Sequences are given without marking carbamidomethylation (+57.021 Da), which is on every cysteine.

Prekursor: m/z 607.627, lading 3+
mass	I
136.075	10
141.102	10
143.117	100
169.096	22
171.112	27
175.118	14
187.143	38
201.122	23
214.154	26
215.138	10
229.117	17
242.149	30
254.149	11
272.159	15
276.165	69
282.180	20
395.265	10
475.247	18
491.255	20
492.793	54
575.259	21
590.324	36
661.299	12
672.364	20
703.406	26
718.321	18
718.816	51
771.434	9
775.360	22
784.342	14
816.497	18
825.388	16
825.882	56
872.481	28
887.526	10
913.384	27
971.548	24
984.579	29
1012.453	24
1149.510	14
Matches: {"GITIN[Deamidated]TAHVEYETDTR": "almost certain"}
PTMs: deamidation on N5; Calculated monoisotopic mass: 1819.8588 Da; Explained intensity: 56%; Order taken from the database: G1-I2, T6-A7, Y11-D14
Labelled peaks:
- Imm-Y, 136.08
- a2, 143.12
- b2, 171.11
- y1, 175.12
- internal IT-CO, 187.14
- internal IN[Deamidated]-CO, 201.12
- internal IT, 215.14
- internal IN[Deamidated], 229.12
- b3-H2O, 254.15
- b3, 272.16
- y2, 276.17
- y9++, 575.26
- y11++, 661.30
- y12++, 718.82
- y13++, 775.36
- y6, 784.34
- y14++, 825.88
- y7, 913.38
- y8, 1012.45
- y9, 1149.51

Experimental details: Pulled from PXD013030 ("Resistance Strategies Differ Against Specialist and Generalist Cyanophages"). The study examines how naturally resistant marine Synechococcus cyanobacteria resist infection by specialist and generalist cyanophages, and whether resistance acts outside the cell (blocking entry) or inside it (arrest during infection). Proteomics was run on cyanobacterial cultures infected with cyanophages, plus an uninfected culture. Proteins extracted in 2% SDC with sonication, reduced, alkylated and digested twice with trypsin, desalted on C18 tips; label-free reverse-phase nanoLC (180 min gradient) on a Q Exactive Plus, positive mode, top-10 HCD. The sample was digested using trypsin. Fragmentation was done with HCD.